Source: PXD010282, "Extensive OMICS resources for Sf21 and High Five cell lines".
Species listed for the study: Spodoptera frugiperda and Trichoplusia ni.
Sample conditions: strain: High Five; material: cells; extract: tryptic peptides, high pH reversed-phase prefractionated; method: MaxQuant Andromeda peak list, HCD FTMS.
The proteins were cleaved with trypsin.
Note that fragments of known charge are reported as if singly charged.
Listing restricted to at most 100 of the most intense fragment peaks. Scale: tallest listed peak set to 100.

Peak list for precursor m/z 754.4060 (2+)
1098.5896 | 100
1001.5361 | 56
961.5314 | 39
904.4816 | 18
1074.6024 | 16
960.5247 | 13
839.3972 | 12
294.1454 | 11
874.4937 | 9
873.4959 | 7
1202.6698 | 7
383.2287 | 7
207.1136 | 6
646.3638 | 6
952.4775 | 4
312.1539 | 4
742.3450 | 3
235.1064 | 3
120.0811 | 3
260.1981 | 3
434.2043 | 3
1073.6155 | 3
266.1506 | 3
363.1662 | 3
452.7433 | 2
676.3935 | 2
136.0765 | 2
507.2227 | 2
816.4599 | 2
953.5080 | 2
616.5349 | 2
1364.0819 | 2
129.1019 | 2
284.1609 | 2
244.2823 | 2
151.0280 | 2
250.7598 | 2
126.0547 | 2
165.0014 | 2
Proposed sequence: AYAGAISGGLPNIFR as its M+1 isotope (medium, 75%)
Neutral mass: 1506.797 Da (M+1 peak)
Ion assignments: 646.3638 (y5), 816.4599 (y7), 873.4959 (y8), 960.5247 (y9), 1073.6155 (y10), 235.1064 (b2), 363.1662 (b4), 434.2043 (b5), 207.1136 (a2), 120.0811 (F immonium), 136.0765 (Y immonium), 874.4937 (y8 13C), 961.5314 (y9 13C)